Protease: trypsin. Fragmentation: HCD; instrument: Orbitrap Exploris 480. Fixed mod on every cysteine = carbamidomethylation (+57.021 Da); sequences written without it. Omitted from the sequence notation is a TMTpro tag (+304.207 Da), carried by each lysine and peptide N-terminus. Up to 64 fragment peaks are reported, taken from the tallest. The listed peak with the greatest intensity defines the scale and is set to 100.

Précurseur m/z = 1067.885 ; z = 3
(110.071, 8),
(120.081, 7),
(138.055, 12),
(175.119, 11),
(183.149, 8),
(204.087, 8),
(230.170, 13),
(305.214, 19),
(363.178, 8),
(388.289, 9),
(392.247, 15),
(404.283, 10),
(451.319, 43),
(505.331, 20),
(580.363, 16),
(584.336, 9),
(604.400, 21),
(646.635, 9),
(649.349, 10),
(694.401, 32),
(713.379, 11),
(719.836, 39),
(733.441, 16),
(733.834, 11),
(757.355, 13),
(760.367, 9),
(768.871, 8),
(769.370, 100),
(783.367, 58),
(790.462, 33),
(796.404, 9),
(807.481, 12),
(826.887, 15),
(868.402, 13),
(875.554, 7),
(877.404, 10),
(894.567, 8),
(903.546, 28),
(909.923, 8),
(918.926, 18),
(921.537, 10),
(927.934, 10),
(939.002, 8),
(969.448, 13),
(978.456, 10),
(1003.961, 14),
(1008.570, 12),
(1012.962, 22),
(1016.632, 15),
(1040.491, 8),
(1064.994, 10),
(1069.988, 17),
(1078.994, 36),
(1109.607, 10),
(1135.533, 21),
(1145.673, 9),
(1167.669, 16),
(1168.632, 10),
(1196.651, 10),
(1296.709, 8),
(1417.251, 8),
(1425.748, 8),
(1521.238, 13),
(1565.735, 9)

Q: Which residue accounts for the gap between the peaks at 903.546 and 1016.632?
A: Between the peaks lies a gap of 113.086, matching leucine or isoleucine (L/I), for which the residue mass is 113.084.

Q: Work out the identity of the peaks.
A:
- y1+, 175.119
- y5+, 894.567
- y8+, 1167.669
- y8++, 584.336
- y9+, 1296.709
- y10+, 1425.748
- y10++, 713.379
- b1+, 392.247
- b2+, 505.331
- b3+, 604.400
- b4+, 733.441
- b5+, 790.462
- b6+, 903.546
- b7+, 1016.632
- b8+, 1145.673
- a6+, 875.554
- tag ion, 305.214

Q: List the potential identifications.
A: SIVEGIIEEEEEDEEGSESISKR 90%

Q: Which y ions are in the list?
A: y1, y5, y8, y9 and y10.

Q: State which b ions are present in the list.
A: b1, b2, b3, b4, b5, b6, b7 and b8.